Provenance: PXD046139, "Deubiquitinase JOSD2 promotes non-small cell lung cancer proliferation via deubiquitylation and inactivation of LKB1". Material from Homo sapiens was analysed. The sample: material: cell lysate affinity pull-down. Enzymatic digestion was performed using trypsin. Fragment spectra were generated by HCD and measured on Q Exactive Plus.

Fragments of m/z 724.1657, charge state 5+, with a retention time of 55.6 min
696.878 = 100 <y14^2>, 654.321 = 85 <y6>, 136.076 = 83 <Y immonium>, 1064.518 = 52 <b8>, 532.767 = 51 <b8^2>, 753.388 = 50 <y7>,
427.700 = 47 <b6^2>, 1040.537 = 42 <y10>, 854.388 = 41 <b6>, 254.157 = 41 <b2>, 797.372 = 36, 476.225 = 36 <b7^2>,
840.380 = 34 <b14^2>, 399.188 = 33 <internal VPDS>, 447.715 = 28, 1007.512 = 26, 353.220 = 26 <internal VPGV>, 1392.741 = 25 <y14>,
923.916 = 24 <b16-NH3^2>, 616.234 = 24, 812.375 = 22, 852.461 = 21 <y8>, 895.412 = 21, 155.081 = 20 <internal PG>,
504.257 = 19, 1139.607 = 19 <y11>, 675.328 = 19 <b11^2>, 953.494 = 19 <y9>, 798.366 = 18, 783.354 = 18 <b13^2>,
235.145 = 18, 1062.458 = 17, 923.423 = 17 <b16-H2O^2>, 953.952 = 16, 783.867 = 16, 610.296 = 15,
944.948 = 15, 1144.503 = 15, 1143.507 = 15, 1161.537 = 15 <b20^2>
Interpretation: RPH[Carbamidomethyl]DYQPLPGMSENPSVYVPGVVSTVVPDSAHK [0.25]; alternatively RPHD[Carbamidomethyl]YQPLPGMSENPSVYVPGVVSTVVPDSAHK [0.10]; alternatively another sequence or form [0.65]
The doubt is over which residue is modified.